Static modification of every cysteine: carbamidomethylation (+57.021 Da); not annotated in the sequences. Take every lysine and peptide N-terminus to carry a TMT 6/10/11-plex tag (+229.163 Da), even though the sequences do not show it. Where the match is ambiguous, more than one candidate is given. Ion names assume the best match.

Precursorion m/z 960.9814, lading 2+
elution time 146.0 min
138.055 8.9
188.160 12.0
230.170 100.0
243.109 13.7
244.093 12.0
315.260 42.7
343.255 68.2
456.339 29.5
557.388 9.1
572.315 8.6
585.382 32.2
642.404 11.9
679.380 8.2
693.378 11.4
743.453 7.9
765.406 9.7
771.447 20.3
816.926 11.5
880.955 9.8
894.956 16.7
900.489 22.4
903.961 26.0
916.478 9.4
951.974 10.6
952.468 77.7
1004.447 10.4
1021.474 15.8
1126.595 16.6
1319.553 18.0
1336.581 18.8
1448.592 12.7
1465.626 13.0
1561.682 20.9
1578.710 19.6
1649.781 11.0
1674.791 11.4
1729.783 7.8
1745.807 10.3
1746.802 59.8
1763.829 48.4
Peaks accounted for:
m/z 230.170: intact tag
m/z 243.109: y(2)-H2O
m/z 244.093: y(2)-NH3
m/z 315.260: a(1)
m/z 343.255: b(1)
m/z 456.339: b(2)
m/z 557.388: a(3)
m/z 572.315: b(8)(2+)
m/z 585.382: b(3)
m/z 642.404: b(4)
m/z 693.378: b(10)(2+)
m/z 743.453: a(5)
m/z 765.406: b(12)(2+)
m/z 771.447: b(5)
m/z 894.956: b(14)(2+)
m/z 900.489: b(6)
m/z 951.974: p-H2O(2+)
m/z 952.468: p-NH3(2+)
m/z 1004.447: y(9)-NH3
m/z 1021.474: y(9)
m/z 1126.595: b(8)-NH3
m/z 1319.553: y(12)-NH3
m/z 1336.581: y(12)
m/z 1448.592: y(13)-NH3
m/z 1465.626: y(13)
m/z 1561.682: y(14)-NH3
m/z 1578.710: y(14)
ID: LLEGEESRLESGMQN (prob. 99%)
Formula: C76[13C]4H134N21[15N]O30S
Calculated monoisotopic mass: 1919.9461 Da
Mass error: +1.1 ppm
Explained intensity: 74%
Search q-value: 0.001
Organism: Homo sapiens
Neutral mass: 1919.948 Da

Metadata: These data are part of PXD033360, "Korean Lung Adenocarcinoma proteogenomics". The biological material was derived from Homo sapiens. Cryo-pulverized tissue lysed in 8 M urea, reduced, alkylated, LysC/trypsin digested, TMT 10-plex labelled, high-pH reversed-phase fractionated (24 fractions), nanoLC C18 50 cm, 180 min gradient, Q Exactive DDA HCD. Protein cleavage by trypsin. The instrument in this experiment was Q Exactive; ions were fragmented by HCD.